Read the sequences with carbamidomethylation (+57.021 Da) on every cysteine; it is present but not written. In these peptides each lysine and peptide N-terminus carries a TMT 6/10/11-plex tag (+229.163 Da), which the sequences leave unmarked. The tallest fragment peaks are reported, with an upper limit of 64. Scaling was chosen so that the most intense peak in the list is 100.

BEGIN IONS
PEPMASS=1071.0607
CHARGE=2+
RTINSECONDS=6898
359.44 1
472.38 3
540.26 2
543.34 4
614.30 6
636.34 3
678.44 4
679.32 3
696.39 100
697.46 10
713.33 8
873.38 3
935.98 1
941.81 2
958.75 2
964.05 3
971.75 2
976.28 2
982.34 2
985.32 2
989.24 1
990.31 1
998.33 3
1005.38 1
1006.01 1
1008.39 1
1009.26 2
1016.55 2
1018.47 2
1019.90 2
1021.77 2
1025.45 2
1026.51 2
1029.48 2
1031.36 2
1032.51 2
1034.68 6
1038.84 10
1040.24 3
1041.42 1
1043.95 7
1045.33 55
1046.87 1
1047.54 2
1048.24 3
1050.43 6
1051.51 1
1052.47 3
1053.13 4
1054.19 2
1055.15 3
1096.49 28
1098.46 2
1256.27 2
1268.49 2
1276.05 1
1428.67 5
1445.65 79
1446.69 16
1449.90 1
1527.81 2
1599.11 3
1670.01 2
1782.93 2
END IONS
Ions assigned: y6 696.39; y10 1096.49; y13 +CGD 1428.67; y16 +AAV 1670.01; b2 +EL 472.38; b3 +A 543.34; b4 +A 614.30; b5 +V 713.33; b6 +C 873.38; b8 +GD 1045.33; b12 1445.65; y6-H2O 678.44; y6 M+1 697.46; b12 M+1 1446.69
Proposed peptide: ELAAVCGDPSTDPPLLTR
Match confidence: 90%
Mass error: +1.5 ppm
Share of listed intensity explained: 73%
Cleavages seen: 7 of 17
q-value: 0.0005
Protein: 5-taurinomethyluridine-[tRNA] synthase subunit GTPB3, mitochondrial (GTPBP3, Q969Y2)
Protein positions: 414-431
Measured neutral mass: 2140.107 Da
Stretches of unproven order: E1-L2, G7-D8, P9-D12, P13-R18

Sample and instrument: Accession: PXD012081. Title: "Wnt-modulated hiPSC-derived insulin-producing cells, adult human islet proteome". This one is from Homo sapiens. Experimental condition: run type: fraction series; material: hiPSC-derived pancreatic endocrine cells and adult pancreatic islets (mixed in TMT pool); extract: basic pH reversed-phase peptide fraction. Digest: trypsin. Instrument: Orbitrap Fusion, CID. Fragment tolerance: 0.5 m/z.